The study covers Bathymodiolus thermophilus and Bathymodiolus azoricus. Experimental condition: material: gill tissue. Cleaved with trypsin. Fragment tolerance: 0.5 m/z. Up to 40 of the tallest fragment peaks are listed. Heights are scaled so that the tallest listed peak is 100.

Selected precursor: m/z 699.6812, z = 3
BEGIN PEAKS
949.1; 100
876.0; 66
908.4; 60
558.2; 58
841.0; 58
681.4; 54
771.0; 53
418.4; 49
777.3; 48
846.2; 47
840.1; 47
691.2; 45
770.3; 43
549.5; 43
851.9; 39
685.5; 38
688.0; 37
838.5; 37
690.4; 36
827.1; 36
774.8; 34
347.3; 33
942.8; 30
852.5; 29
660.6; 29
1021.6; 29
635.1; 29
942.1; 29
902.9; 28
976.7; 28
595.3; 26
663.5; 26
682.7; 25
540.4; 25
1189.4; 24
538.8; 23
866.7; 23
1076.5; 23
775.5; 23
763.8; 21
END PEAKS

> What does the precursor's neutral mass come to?
(m/z − 1.00728) × 3 = 2096.022 Da.

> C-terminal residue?
K = lysine.

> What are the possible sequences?
SLDEISFGQVLMDLMAEAK - 99%

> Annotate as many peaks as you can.
y_17 2+ = 949.1 | b_16 2+ = 876.0 | y_8 = 908.4 | b_5 = 558.2 | y_4 = 418.4 | y_7 = 777.3 | y_14 2+ = 770.3 | y_5 = 549.5 | y_15 2+ = 827.1 | b_14 2+ = 774.8 | y_3 = 347.3 | y_9 = 1021.6 | b_11 2+ = 595.3 | b_5-H2O = 540.4 | b_10 2+ = 538.8 | b_10 = 1076.5